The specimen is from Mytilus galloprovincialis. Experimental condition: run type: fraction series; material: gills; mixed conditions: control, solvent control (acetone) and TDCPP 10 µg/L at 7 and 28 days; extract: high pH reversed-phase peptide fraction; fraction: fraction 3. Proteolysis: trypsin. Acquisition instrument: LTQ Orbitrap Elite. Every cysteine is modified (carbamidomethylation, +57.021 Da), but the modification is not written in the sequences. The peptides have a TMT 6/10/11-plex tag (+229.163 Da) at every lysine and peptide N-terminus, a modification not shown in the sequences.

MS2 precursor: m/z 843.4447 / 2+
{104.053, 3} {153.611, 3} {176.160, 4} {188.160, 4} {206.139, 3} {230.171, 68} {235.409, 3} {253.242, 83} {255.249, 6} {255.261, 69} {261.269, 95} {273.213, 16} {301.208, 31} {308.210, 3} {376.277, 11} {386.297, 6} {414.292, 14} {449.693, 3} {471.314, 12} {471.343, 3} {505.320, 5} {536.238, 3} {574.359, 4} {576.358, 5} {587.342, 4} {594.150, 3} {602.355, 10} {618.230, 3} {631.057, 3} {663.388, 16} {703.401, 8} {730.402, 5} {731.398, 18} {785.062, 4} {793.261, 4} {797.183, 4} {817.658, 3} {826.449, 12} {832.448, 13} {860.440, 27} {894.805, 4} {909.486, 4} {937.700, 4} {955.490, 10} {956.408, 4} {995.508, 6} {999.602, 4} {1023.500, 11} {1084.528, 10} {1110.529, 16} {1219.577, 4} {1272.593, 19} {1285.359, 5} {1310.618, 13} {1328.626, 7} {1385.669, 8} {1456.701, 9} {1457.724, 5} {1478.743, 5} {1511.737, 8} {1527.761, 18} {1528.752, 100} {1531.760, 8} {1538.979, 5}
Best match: ALGMEEYSAEK
How sure: confident, 99%
Chemical formula: C68[13C]8H122N14[15N]2O24S
Theoretical neutral mass: 1684.8748 Da
Intensity explained: 42%
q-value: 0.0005
Fragment ions:
230.171 whole tag
301.208 b1
860.440 b6
1272.593 y9
731.398 b5
273.213 a1
1110.529 b8
663.388 y4
414.292 b2
832.448 a6
1310.618 b10
826.449 y5
471.314 b3
1023.500 b7
376.277 y1
955.490 y6
602.355 b4
1084.528 y7
703.401 a5
1385.669 y10
386.297 a2
995.508 a7
576.358 y3
505.320 y2
574.359 a4
104.053 immonium M